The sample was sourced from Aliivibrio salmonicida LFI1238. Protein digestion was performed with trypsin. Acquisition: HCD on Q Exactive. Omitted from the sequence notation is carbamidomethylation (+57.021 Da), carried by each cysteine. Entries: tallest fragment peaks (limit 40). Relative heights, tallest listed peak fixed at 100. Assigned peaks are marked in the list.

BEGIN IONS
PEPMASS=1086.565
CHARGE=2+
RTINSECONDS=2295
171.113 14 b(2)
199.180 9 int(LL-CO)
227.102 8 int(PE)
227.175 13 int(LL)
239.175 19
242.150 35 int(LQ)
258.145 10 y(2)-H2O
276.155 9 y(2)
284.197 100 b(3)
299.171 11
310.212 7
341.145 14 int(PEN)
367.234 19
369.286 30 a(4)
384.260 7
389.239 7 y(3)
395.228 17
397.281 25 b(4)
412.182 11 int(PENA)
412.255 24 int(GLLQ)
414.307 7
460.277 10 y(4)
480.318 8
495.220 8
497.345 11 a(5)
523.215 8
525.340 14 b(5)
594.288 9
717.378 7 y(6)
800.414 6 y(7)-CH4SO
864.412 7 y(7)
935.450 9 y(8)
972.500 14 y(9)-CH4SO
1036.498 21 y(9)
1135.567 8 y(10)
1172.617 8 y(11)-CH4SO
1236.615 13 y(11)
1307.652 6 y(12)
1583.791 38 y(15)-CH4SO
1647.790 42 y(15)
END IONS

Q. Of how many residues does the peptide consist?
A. Peptide length = 20 residues.

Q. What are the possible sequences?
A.
- LGLLQPENATVTAM(ox)EQAIEK (prob. 0.99)

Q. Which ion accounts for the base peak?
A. What appears at m/z 284.197 is b(3), namely the first 3 residues (LGL), charge 1+.

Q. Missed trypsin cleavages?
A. It has none.

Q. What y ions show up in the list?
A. y2, y3, y4, y6, y7, y8, y9, y10, y11, y12 and y15.